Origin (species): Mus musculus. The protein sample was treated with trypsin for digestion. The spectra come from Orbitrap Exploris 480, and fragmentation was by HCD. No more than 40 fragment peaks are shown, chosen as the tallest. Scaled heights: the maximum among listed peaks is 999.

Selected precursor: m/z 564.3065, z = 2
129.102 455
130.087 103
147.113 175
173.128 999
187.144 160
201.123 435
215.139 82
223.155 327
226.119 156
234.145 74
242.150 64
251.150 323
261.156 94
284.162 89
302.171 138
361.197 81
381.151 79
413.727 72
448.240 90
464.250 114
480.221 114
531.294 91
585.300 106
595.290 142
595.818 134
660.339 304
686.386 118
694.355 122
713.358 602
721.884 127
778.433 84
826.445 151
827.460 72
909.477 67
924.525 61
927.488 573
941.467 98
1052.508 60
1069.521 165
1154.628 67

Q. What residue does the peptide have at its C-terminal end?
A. That is lysine (K).

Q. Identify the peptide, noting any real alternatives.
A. TVTLGAHDVSK
Reliability: 0.99

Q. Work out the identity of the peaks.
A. y1-H2O 129.10, y1-NH3 130.09, y1 147.11, a2 173.13, TL-CO internal 187.14, b2 201.12, TL internal 215.14, y2 234.15, LGA internal 242.15, b3-H2O 284.16, b3 302.17, GAHD internal 381.15, y8(2+) 413.73, y4 448.24, y9(2+) 464.25, y5 585.30, y7 713.36, y8 826.45, y9-H2O 909.48, y9 927.49

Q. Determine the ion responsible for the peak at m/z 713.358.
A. That's y7 at m/z 713.358, in other words the last 7 residues (GAHDVSK), charge 1+.

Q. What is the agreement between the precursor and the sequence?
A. Theoretical m/z = 564.3064, thus error = +0.2 ppm.

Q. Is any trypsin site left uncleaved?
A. There are none.